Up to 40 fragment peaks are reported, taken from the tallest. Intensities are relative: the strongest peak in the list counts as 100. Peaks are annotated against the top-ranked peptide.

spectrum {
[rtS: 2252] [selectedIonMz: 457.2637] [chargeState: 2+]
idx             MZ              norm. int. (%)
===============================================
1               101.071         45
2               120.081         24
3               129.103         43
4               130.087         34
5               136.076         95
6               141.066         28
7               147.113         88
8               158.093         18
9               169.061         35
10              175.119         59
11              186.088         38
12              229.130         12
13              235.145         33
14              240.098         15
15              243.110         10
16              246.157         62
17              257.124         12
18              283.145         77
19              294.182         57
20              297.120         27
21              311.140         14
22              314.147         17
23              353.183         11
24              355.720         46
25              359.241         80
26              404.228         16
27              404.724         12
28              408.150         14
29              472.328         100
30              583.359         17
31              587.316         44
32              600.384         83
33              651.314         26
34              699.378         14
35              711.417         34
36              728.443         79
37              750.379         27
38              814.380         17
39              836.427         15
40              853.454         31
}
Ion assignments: 175.119 -> y1 +R; 246.157 -> y2 +A; 359.241 -> y3 +L; 472.328 -> y4 +L; 600.384 -> y5 +Q; 728.443 -> y6 +Q; 186.088 -> b2 +AN; 314.147 -> b3 +Q; 229.130 -> y2-NH3; 583.359 -> y5-NH3; 711.417 -> y6-NH3; 169.061 -> b2-NH3; 297.120 -> b3-NH3; 158.093 -> a2; 243.110 -> int NQ; 257.124 -> int QQ; 101.071 -> Imm-Q
Best candidate: ANQQLLAR, 99%
Modified residues: none
Chemical formula: C38H68N14O12
Calculated monoisotopic mass: 912.5141 Da
Share of listed intensity explained: 48%
Bond coverage: 6 of 7
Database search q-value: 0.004
Peptide ends: one end was not made by the enzyme
Stretches of unproven order: A1-N2

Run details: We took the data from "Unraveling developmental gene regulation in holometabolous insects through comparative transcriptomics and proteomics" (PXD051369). The sample under study is from Bombyx mori. Experimental condition: material: whole animal; time: pupa, day 3 post-pupation; stage: pupa. Enzymatic digestion was performed using trypsin. Run on Orbitrap Exploris 480, fragmented with HCD.